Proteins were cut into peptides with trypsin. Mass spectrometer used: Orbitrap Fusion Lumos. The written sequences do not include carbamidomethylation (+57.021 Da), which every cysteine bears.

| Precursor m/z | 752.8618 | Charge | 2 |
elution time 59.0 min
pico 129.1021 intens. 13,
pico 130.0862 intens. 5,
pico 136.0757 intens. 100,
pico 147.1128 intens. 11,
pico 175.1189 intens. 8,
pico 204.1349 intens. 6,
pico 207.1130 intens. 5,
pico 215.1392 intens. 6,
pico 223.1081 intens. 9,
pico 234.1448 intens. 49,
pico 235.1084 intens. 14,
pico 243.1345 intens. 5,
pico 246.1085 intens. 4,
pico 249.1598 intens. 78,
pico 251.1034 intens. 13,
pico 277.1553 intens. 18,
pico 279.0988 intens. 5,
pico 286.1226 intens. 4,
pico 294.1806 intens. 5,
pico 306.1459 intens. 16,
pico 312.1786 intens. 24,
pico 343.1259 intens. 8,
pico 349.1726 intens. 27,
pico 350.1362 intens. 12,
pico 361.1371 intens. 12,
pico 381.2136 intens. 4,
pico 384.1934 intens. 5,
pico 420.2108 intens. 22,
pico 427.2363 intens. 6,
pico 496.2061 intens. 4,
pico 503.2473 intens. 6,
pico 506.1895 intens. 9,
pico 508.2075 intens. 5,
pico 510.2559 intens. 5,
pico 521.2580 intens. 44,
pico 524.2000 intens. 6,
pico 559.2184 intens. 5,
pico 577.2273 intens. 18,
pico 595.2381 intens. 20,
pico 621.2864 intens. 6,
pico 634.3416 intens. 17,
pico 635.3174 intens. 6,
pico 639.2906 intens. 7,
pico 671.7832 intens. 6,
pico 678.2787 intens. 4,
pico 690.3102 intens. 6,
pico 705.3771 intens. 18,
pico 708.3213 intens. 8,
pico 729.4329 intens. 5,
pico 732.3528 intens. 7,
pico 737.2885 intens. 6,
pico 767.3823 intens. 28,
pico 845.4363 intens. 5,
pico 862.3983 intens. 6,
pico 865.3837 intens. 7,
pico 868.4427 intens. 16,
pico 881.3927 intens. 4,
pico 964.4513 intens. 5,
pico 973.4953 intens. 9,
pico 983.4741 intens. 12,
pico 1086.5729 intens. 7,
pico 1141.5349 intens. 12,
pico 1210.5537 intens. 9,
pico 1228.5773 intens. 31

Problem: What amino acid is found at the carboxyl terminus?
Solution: Lysine (K).

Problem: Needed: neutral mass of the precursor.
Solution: Result 1503.709 Da; calc: (m/z − 1.00728) × 2.

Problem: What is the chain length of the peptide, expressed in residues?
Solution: 14 residues in total.

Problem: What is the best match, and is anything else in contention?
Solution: IYSGTDYAITAN(deam)SK, probability 99%

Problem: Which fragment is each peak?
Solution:
- 147.11: y1
- 234.14: y2
- 349.17: y3
- 420.21: y4
- 521.26: y5
- 634.34: y6
- 705.38: y7
- 868.44: y8
- 983.47: y9
- 1141.53: y11
- 1228.58: y12
- 277.16: b2
- 129.10: y1-18
- 130.09: y1-17
- 503.25: y5-18
- 1210.55: y12-18
- 249.16: a2
- 207.11: internal YA-28
- 215.14: internal IT
- 223.11: internal YS-28
- 235.11: internal YA
- 246.11: internal SGT
- 251.10: internal YS
- 279.10: internal DY
- 350.14: internal DYA
- 361.14: internal SGTD
- 136.08: imm Y

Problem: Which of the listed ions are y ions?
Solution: y1, y2, y3, y4, y5, y6, y7, y8, y9, y11 and y12.